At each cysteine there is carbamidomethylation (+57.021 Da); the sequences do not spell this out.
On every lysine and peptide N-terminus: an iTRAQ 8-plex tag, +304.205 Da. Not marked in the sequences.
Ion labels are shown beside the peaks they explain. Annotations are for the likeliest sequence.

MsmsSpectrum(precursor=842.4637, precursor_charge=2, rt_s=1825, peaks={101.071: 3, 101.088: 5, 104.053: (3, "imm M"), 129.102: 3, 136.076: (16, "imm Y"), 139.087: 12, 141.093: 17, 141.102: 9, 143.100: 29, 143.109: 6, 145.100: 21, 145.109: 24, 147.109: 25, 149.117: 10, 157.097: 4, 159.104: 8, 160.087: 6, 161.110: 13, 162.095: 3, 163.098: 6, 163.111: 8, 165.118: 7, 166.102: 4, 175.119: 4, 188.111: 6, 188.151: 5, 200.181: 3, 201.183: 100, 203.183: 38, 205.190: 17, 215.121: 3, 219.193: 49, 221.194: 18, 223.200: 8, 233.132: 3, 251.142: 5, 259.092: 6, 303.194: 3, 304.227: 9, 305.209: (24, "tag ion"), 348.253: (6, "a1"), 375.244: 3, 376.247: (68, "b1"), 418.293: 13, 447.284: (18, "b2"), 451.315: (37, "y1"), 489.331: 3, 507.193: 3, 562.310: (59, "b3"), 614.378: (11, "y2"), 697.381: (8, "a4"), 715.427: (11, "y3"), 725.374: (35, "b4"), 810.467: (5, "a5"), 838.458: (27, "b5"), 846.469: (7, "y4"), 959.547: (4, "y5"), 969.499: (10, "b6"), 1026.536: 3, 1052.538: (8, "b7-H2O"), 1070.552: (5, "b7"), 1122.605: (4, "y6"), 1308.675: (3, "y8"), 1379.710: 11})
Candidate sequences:
1) AADYLMTYK, firm
PTMs: only the fixed ones
Elemental formula: C63[13C]14H122N16[15N]2O21S
Calculated monoisotopic mass: 1682.9163 Da
Cleavages seen: 8 of 8
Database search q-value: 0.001
Protein match: Glutamine synthetase (glnA, B0JXC2)
Protein positions: 234-242
Species: Microcystis aeruginosa
Observed mass: 1682.913 Da

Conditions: The sample under study is from Microcystis aeruginosa. Experimental condition: strain: FACHB-905; material: cells; medium: BG-11 with varied phosphorus; time: 7 days; mixed conditions: phosphorus 5.4 mg/L (2 replicates), 0.054 mg/L (3 replicates), 0 mg/L (3 replicates); fraction: SCX fraction 6. The enzyme used for digestion was trypsin. Fragmentation: HCD; instrument: Q Exactive HF.